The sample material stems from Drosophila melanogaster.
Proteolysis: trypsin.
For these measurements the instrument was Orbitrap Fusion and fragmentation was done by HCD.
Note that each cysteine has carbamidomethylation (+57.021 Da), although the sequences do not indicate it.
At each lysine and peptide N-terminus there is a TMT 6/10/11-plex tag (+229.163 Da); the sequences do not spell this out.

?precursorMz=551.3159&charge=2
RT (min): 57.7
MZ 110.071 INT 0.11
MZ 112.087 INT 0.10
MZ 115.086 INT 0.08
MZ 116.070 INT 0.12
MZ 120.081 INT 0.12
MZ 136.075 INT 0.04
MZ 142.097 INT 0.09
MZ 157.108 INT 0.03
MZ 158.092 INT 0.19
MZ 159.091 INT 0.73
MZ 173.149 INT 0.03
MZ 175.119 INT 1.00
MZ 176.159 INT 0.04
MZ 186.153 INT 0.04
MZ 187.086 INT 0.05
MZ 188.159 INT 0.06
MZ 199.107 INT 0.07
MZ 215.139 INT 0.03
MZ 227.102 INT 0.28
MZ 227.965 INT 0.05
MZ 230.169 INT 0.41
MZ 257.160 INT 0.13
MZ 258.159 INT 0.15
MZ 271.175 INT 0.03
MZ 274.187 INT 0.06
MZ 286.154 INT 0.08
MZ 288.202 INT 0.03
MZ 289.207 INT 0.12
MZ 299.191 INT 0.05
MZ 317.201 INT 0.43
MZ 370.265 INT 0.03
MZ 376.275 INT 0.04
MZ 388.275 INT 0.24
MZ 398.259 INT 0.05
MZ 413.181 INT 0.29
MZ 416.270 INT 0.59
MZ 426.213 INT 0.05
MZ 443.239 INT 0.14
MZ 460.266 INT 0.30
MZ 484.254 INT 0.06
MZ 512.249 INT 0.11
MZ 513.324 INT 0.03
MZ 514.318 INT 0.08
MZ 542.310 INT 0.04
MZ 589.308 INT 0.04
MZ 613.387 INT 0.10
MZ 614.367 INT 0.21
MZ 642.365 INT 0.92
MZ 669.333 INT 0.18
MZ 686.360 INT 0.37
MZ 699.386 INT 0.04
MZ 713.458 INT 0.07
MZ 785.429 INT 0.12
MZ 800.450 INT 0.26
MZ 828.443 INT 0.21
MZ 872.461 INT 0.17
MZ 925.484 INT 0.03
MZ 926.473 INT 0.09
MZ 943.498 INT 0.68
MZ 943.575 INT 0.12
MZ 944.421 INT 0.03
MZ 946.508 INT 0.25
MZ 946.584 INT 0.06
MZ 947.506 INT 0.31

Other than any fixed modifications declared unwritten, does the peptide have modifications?
Yes, the following: deamidation on Q4.

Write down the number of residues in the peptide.
Residue count: 7.

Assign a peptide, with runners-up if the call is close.
SVPQ[Deamidated]WVR - very strong, 99%

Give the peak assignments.
112.087 is imm R-NH3, 157.108 is y1-H2O, 158.092 is y1-NH3, 159.091 is imm W, 175.119 is y1, 199.107 is internal PQ[Deamidated]-CO, 227.102 is internal PQ[Deamidated], 230.169 is cleaved tag, 257.160 is y2-NH3, 258.159 is internal WV-CO, 274.187 is y2, 286.154 is internal WV, 289.207 is a1, 317.201 is b1, 388.275 is a2, 398.259 is b2-H2O, 413.181 is internal PQ[Deamidated]W, 416.270 is b2, 443.239 is y3-NH3, 460.266 is y3, 512.249 is internal VPQ[Deamidated]W, 513.324 is b3, 542.310 is p-H2O 2+, 589.308 is y4, 614.367 is a4, 642.365 is b4, 669.333 is y5-NH3, 686.360 is y5, 785.429 is y6, 800.450 is a5, 828.443 is b5

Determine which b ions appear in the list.
b1, b2, b3, b4 and b5.

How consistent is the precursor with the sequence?
Calculation gives m/z 551.3163, hence an error of -0.8 ppm.

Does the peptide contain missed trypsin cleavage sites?
Zero missed sites.